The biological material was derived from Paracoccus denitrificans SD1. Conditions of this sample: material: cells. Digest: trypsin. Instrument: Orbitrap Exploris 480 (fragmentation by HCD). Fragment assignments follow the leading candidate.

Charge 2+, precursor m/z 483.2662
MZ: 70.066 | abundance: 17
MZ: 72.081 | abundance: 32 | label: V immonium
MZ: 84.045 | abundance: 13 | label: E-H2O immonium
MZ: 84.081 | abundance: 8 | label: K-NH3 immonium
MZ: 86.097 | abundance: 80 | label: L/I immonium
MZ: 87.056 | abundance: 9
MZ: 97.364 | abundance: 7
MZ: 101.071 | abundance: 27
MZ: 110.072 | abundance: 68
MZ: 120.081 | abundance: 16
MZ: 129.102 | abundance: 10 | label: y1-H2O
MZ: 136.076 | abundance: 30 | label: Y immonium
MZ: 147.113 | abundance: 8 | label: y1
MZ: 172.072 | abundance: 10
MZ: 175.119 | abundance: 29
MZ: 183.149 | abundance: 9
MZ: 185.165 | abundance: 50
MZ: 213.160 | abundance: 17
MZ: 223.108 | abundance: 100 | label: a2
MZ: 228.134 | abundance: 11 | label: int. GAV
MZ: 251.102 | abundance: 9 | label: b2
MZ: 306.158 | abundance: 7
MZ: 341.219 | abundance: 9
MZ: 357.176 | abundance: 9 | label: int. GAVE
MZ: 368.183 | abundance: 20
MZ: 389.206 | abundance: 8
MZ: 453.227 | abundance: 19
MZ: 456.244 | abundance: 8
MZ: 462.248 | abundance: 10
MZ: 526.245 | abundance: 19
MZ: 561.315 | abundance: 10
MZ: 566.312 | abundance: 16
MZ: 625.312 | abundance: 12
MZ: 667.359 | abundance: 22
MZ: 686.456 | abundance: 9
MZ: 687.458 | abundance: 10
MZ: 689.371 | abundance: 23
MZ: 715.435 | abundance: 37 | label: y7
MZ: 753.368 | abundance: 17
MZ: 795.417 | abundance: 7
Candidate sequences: {"SYGAVEVLK": 0.45, "LVQVGFM(ox)R": 0.20}
Apparently also in the isolation window: GNQTLFMR, 2+, precursor 483.74. Ions: b2 172.072, y1 175.119, y2 306.158, y3 453.227, y4 566.312, y5 667.359, y6 795.417